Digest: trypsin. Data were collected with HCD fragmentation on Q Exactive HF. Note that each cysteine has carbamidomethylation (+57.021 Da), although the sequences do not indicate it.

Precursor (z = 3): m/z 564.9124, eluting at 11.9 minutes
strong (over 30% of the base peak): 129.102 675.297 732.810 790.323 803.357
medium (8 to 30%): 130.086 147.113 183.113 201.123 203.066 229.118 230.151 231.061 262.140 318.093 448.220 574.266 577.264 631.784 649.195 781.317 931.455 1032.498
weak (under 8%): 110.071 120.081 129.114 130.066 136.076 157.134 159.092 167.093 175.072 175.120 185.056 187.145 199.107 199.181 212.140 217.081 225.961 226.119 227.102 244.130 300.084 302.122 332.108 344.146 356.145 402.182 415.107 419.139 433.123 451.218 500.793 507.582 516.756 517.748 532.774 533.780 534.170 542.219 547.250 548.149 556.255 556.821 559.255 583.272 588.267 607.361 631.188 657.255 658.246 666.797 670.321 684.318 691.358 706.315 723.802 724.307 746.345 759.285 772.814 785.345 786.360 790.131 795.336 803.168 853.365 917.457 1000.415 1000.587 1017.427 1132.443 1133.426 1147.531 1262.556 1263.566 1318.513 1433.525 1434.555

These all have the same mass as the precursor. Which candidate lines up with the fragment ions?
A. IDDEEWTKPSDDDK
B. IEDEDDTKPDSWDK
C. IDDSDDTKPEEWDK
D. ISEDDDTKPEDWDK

Answer: C

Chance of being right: 99%
Peak labels:
y1-H2O: 129.102
y1-NH3: 130.086
y1: 147.113
imm(W): 159.092
int(DS-CO): 175.072
int(DS-H2O): 185.056
int(PE-CO): 199.107
a2: 201.123
int(DS): 203.066
int(TK-H2O): 212.140
int(DT): 217.081
int(PE): 227.102
b2: 229.118
int(TK): 230.151
int(DD): 231.061
y2-H2O: 244.130
y2: 262.140
int(DDS-H2O): 300.084
int(DDS): 318.093
int(DDT): 332.108
b3: 344.146
int(PEE): 356.145
y6++: 402.182
int(SDDT): 419.139
int(DDSD): 433.123
y3: 448.220
y8++: 516.756
y4-H2O: 559.255
y9++: 574.266
y4: 577.264
y10++: 631.784
int(PEEWD): 657.255
y11++: 675.297
y5: 706.315
y12-H2O++: 723.802
y12-NH3++: 724.307
y12++: 732.810
y13-H2O++: 781.317
y6-H2O: 785.345
y13++: 790.323
y6: 803.357
y7: 931.455
y8: 1032.498
y9: 1147.531
y10: 1262.556
y10 13C: 1263.566